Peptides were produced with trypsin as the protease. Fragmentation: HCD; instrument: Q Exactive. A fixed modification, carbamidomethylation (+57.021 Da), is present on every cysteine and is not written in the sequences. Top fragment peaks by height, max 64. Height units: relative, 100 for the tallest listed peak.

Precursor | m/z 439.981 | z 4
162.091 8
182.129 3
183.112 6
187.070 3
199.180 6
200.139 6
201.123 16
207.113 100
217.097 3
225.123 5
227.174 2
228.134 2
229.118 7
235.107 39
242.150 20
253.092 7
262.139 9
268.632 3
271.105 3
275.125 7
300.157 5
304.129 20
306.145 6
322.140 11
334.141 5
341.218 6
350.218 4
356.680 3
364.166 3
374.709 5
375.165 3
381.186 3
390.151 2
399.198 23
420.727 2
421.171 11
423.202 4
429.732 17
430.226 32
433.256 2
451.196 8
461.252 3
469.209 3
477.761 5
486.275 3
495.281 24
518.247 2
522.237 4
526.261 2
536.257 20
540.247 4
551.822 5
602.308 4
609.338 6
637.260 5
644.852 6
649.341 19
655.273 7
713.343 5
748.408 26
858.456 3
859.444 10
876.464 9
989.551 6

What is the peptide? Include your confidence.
{"SFSFADILQVLHHDK": 0.99}

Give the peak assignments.
y2: 262.139
y3: 399.198
y4: 536.257
y4^2: 268.632
y5: 649.341
y6: 748.408
y6^2: 374.709
y7: 876.464
y8: 989.551
y8^2: 495.281
y9^2: 551.822
y10^2: 609.338
y11^2: 644.852
b2: 235.107
b3: 322.140
b4: 469.209
b5: 540.247
b6: 655.273
y3-H2O: 381.186
y4-H2O: 518.247
y7-H2O: 858.456
y7-NH3: 859.444
y7-H2O^2: 429.732
y7-NH3^2: 430.226
y8-H2O^2: 486.275
b2-H2O: 217.097
b3-H2O: 304.129
b4-H2O: 451.196
b5-H2O: 522.237
b6-H2O: 637.260
a2: 207.113
internal-AD: 187.070
internal-IL-CO: 199.180
internal-QV-CO: 200.139
internal-DI-CO: 201.123
internal-IL: 227.174
internal-QV: 228.134
internal-DI: 229.118
internal-LQ: 242.150
internal-HD: 253.092
internal-HH: 275.125
internal-ADI: 300.157
internal-SFA: 306.145
internal-FAD: 334.141
internal-LQV: 341.218
internal-VLH: 350.218
internal-HHD: 390.151
internal-SFAD: 421.171

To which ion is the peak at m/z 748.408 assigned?
Ion: y6. m/z: 748.408. Corresponds to the last 6 residues (VLHHDK), charge 1+.

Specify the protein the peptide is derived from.
Uncharacterized protein aq_1845 (aq_1845, O67699), residues 9 to 23.

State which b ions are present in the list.
b2, b3, b4, b5 and b6.

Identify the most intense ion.
The peak at m/z 207.113 is assigned to a2, which represents the first 2 residues (SF), charge 1+, minus CO.